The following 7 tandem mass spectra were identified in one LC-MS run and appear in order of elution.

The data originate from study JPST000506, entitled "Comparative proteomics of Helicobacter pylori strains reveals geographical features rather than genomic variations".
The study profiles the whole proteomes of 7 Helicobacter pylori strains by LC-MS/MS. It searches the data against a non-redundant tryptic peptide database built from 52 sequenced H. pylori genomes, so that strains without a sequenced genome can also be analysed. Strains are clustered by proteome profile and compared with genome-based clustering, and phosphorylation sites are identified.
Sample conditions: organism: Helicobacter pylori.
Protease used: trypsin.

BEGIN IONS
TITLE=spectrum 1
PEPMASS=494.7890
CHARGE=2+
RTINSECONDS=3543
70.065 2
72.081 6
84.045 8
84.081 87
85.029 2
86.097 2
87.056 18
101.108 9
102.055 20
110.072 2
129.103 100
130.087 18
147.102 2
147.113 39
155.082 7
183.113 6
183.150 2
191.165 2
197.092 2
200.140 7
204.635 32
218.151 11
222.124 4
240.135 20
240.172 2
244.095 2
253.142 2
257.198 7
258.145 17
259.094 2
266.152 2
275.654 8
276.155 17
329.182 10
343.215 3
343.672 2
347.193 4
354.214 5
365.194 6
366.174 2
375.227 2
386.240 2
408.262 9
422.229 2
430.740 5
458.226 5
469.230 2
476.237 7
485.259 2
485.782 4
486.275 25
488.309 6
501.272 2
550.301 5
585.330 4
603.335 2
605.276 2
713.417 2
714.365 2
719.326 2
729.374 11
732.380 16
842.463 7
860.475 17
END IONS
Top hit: KKEDLVEK
P(correct): 99%
Formula: C43H77N11O15
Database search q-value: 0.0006
Neutral mass: 987.563 Da
Order not shown by the fragments: none
Marked peaks: y_1 at 147.11 | y_2 at 276.16 | y_3 at 375.23 | y_4 at 488.31 | y_5 at 603.34 | y_6 at 732.38 | y_7 at 860.48 | y_7++ at 430.74 | b_2 at 257.20 | b_3 at 386.24 | b_4 at 501.27 | b_6 at 713.42 | b_7 at 842.46 | y_1-H2O at 129.10 | y_1-NH3 at 130.09 | y_2-H2O at 258.15 | y_5-H2O at 585.33 | y_6-H2O at 714.37 | y_7-NH3++ at 422.23 | b_2-NH3 at 240.17 | a_1 at 101.11 | parent-H2O++ at 485.78 | parent-NH3++ at 486.28 | immonium V at 72.08 | immonium E-H2O at 84.05 | immonium K-NH3 at 84.08 | immonium L/I at 86.10 | immonium E at 102.06

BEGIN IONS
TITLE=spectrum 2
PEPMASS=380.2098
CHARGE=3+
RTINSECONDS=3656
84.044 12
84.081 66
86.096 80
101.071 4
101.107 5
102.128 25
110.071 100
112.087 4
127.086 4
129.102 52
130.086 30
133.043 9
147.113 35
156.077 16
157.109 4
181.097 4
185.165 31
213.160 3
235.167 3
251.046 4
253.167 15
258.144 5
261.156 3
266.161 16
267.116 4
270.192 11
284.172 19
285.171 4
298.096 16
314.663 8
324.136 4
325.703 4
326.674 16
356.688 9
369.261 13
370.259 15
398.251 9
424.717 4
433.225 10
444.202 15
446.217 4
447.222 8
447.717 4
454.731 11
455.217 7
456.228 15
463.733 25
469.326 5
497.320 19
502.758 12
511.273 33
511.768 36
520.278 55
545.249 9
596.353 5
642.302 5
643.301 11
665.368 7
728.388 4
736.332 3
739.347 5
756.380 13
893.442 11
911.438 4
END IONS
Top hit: VLRQPTC[+57.0215]HK
P(correct): 99%
Formula: C48H83N17O13S
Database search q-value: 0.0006
Neutral mass: 1137.608 Da
Order not shown by the fragments: none
Marked peaks: y_1 at 147.11 | y_2 at 284.17 | y_3 at 444.20 | y_4 at 545.25 | y_5 at 642.30 | y_7++ at 463.73 | y_8++ at 520.28 | b_2 at 213.16 | b_3 at 369.26 | b_4 at 497.32 | y_1-H2O at 129.10 | y_1-NH3 at 130.09 | y_2-H2O at 266.16 | y_7-H2O++ at 454.73 | y_7-NH3++ at 455.22 | y_8-H2O++ at 511.27 | y_8-NH3++ at 511.77 | a_2 at 185.17 | a_4 at 469.33 | int. LR at 270.19 | int. C[+57.0215]H at 298.10 | int. LRQ at 398.25 | immonium Q-NH3 at 84.04 | immonium K-NH3 at 84.08 | immonium L/I at 86.10 | immonium Q at 101.07 | immonium K at 101.11 | immonium H at 110.07 | immonium R-NH3 at 112.09 | immonium C(cam) at 133.04

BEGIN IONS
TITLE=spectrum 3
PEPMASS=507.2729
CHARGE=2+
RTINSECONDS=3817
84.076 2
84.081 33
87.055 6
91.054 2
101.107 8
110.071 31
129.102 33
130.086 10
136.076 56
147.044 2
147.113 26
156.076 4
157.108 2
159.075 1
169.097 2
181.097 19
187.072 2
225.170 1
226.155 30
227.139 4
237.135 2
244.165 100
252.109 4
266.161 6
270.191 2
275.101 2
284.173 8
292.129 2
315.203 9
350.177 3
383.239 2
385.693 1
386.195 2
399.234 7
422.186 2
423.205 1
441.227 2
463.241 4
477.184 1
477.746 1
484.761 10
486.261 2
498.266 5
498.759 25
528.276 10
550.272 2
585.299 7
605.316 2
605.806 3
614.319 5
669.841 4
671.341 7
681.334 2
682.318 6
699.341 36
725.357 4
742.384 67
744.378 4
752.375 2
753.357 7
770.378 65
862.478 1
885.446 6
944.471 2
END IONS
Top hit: RIEEGNAPK
P(correct): 99%
Formula: C42H72N14O15
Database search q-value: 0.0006
Neutral mass: 1012.531 Da
Order not shown by the fragments: R1-I2
Marked peaks: y_1 at 147.11 | y_2 at 244.17 | y_3 at 315.20 | y_5 at 486.26 | b_2 at 270.19 | b_3 at 399.23 | b_4 at 528.28 | b_5 at 585.30 | b_6 at 699.34 | b_6++ at 350.18 | b_7 at 770.38 | b_7++ at 385.69 | y_1-H2O at 129.10 | y_1-NH3 at 130.09 | y_2-H2O at 226.16 | y_2-NH3 at 227.14 | b_6-H2O at 681.33 | b_6-NH3 at 682.32 | b_7-H2O at 752.38 | b_7-NH3 at 753.36 | a_7 at 742.38 | parent-H2O++ at 498.27 | parent-NH3++ at 498.76 | int. EG-CO at 159.08 | int. AP at 169.10 | int. EG at 187.07 | immonium K-NH3 at 84.08 | immonium N at 87.06 | immonium K at 101.11

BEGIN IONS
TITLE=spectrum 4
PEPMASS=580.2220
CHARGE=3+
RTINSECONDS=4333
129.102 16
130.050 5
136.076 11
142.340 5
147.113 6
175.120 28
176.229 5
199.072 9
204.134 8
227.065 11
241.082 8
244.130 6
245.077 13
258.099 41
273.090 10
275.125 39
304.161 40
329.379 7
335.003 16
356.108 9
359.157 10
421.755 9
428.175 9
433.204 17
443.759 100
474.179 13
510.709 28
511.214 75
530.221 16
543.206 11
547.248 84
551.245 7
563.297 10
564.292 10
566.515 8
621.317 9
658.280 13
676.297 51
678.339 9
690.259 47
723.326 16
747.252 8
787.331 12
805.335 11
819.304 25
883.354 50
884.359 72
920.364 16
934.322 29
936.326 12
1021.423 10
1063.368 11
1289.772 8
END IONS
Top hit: KDDDSEEDEENEER
P(correct): 99%
Formula: C65H99N19O37
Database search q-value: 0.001
Taxon: Helicobacter pylori
Neutral mass: 1737.644 Da
Order not shown by the fragments: K1-D2, S5-E6
Marked peaks: y_1 at 175.12 | y_2 at 304.16 | y_3 at 433.20 | y_4 at 547.25 | y_5 at 676.30 | y_6 at 805.34 | y_7 at 920.36 | b_2 at 244.13 | b_3 at 359.16 | b_4 at 474.18 | b_6 at 690.26 | b_7 at 819.30 | b_8 at 934.32 | b_9 at 1063.37 | y_4-NH3 at 530.22 | y_5-H2O at 658.28 | y_6-H2O at 787.33 | b_5-H2O at 543.21

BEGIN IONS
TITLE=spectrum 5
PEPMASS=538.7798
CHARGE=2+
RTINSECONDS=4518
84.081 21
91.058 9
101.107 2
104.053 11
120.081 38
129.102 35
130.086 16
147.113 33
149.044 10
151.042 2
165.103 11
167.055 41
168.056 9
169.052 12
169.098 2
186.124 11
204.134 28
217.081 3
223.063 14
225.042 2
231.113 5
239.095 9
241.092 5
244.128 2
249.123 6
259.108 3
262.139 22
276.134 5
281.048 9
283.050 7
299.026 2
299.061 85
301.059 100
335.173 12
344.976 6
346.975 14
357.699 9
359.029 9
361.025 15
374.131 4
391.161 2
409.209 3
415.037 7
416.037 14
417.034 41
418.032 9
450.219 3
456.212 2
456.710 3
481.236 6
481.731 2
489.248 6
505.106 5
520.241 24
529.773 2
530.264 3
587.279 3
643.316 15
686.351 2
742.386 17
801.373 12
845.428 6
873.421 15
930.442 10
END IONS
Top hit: VGSRNEVMGK
P(correct): 99%
Formula: C43H77N15O15S
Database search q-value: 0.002
Neutral mass: 1075.545 Da
Order not shown by the fragments: G2-S3, R4-E6
Marked peaks: y_1 at 147.11 | y_2 at 204.13 | y_3 at 335.17 | y_9++ at 489.25 | b_3 at 244.13 | b_6 at 643.32 | b_7 at 742.39 | b_8 at 873.42 | b_9 at 930.44 | y_1-NH3 at 130.09 | y_2-H2O at 186.12 | b_5-NH3++ at 249.12 | a_2 at 129.10 | a_8 at 845.43 | parent-H2O++ at 529.77 | parent-NH3++ at 530.26 | immonium K-NH3 at 84.08 | immonium K at 101.11 | immonium M at 104.05

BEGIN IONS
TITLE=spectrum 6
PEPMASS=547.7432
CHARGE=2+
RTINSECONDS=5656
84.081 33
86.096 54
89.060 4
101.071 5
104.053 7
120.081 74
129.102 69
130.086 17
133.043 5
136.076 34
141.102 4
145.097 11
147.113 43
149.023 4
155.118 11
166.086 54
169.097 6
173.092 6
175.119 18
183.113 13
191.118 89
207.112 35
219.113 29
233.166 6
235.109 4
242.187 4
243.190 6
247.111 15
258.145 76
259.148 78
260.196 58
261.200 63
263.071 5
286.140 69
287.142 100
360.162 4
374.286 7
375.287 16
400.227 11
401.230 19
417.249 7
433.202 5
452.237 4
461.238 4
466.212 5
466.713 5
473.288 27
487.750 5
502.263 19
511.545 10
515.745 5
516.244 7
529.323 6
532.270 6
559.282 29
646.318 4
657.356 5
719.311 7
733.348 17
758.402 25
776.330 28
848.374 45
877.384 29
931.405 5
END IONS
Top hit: VM[+15.9949]DSNDLER
P(correct): 90%
Formula: C42H71N13O19S
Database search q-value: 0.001
Taxon: Helicobacter pylori
Neutral mass: 1093.472 Da
Order not shown by the fragments: V1-M2, L7-E8
Marked peaks: y_1 at 175.12 | y_3 at 417.25 | y_4 at 532.27 | y_5 at 646.32 | y_6 at 733.35 | y_7 at 848.37 | b_2 at 247.11 | b_2-CH4SO at 183.11 | a_2 at 219.11 | parent-CH4SO++ at 515.75 | immonium L/I at 86.10 | immonium M at 104.05 | parent-CH4SO++ M+1 at 516.24

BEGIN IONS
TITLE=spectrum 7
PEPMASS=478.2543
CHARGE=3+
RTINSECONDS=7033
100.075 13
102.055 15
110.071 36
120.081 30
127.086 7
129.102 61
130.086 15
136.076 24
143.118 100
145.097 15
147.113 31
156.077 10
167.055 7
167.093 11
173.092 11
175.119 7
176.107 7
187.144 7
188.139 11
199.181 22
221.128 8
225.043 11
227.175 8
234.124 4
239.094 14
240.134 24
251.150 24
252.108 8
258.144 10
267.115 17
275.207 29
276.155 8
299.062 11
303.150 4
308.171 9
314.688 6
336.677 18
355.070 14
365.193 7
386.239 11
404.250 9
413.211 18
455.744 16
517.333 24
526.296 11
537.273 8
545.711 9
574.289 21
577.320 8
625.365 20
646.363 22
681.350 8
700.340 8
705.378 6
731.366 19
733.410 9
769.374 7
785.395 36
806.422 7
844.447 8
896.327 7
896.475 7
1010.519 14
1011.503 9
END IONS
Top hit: ATLHNYSEIEKK
P(correct): 99%
Formula: C63H101N17O21
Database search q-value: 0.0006
Taxon: Helicobacter pylori
Neutral mass: 1431.741 Da
Order not shown by the fragments: S7-E8
Marked peaks: y_1 at 147.11 | y_2 at 275.21 | y_3 at 404.25 | y_4 at 517.33 | y_6 at 733.41 | y_7 at 896.48 | y_8 at 1010.52 | y_9++ at 574.29 | y_11++ at 681.35 | b_2 at 173.09 | b_5 at 537.27 | b_6 at 700.34 | y_1-H2O at 129.10 | y_1-NH3 at 130.09 | y_3-H2O at 386.24 | y_5-H2O++ at 314.69 | a_2 at 145.10 | int. LHN at 365.19 | immonium E at 102.06 | immonium H at 110.07 | immonium Y at 136.08